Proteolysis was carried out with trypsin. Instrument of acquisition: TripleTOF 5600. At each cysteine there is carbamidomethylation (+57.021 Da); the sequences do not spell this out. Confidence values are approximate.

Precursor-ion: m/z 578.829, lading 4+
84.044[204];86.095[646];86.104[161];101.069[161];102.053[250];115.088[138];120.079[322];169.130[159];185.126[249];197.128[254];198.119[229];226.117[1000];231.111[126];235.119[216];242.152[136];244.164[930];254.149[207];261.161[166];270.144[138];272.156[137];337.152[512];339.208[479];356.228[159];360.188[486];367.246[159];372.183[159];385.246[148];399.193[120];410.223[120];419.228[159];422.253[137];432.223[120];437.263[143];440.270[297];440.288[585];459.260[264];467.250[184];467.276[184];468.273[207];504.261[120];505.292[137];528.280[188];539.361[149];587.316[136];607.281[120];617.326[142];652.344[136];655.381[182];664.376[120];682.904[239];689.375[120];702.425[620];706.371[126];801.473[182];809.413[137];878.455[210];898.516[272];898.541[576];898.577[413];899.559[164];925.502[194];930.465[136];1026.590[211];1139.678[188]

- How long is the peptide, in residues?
  21 amino acid residues.

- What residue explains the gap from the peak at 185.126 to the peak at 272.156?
  The gap comes to 87.030. The residue that fits is serine (S), residue mass 87.032.

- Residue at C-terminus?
  Lysine (K).

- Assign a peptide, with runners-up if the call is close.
  LASLFSSLEPQIQPVYVPVPK (99%)

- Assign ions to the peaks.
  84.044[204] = imm(E-H2O);86.095[646] = imm(L/I);86.104[161] = ?;101.069[161] = ?;102.053[250] = imm(E);115.088[138] = ?;120.079[322] = imm(F);169.130[159] = ?;185.126[249] = b2;197.128[254] = ?;198.119[229] = ?;226.117[1000] = ?;231.111[126] = ?;235.119[216] = ?;242.152[136] = ?;244.164[930] = y2;254.149[207] = b3-H2O;261.161[166] = ?;270.144[138] = ?;272.156[137] = b3;337.152[512] = ?;339.208[479] = ?;356.228[159] = ?;360.188[486] = internal PVY;367.246[159] = ?;372.183[159] = ?;385.246[148] = b4;399.193[120] = ?;410.223[120] = ?;419.228[159] = internal ASLF;422.253[137] = ?;432.223[120] = ?;437.263[143] = ?;440.270[297] = ?;440.288[585] = y4;459.260[264] = internal PVYV;467.250[184] = ?;467.276[184] = ?;468.273[207] = ?;504.261[120] = ?;505.292[137] = y9-NH3++;528.280[188] = ?;539.361[149] = y5;587.316[136] = ?;607.281[120] = ?;617.326[142] = ?;652.344[136] = ?;655.381[182] = internal PVYVPV;664.376[120] = ?;682.904[239] = y12++;689.375[120] = ?;702.425[620] = y6;706.371[126] = b7;801.473[182] = y7;809.413[137] = ?;878.455[210] = ?;898.516[272] = ?;898.541[576] = y8;898.577[413] = ?;899.559[164] = ?;925.502[194] = ?;930.465[136] = ?;1026.590[211] = y9;1139.678[188] = y10

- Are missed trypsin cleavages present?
  Zero.

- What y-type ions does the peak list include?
  y2, y4, y5, y6, y7, y8, y9, y10 and y12.

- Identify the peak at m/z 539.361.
  You are looking at y5 at m/z 539.361, which corresponds to the last 5 residues (VPVPK), charge 1+.

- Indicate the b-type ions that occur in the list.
  b2, b3, b4 and b7.